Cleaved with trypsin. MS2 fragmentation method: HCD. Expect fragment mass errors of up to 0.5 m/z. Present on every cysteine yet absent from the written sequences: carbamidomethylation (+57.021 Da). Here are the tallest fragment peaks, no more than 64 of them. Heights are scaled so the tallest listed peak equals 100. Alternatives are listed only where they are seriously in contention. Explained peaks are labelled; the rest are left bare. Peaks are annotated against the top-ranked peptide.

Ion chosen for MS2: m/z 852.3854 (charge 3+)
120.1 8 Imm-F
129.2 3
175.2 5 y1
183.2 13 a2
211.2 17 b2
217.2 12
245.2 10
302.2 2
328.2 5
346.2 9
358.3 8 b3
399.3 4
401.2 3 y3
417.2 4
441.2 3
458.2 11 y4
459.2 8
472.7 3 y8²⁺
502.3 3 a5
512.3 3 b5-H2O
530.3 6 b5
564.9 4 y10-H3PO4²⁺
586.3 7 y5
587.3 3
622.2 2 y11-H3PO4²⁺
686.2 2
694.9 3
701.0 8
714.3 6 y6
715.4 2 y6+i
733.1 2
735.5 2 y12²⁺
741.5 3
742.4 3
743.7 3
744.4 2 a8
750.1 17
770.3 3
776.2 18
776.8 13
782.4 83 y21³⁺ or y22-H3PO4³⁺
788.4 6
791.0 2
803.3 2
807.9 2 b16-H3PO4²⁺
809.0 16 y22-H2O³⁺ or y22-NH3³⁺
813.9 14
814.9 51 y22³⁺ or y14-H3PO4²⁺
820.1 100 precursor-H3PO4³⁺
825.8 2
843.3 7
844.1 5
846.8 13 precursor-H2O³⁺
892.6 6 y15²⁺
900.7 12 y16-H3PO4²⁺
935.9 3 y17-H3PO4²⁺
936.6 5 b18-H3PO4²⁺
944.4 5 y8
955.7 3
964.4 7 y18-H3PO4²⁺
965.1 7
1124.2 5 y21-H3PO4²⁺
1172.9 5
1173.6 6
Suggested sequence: LPFTAGANGEQKDS[+79.9663]DTEKQGPER (probable)
Modified residues: phosphorylation on S14 | Elemental formula: C103H164N31O43P | Calculated mass: 2554.1337 Da | Cleavages seen: 11 of 22 | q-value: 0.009 | Measured neutral mass: 2554.134 Da | Order taken from the database: L1-P2, T4-A5, G6-N8, G9-Q11, K12-D15, T16-E17, P21-E22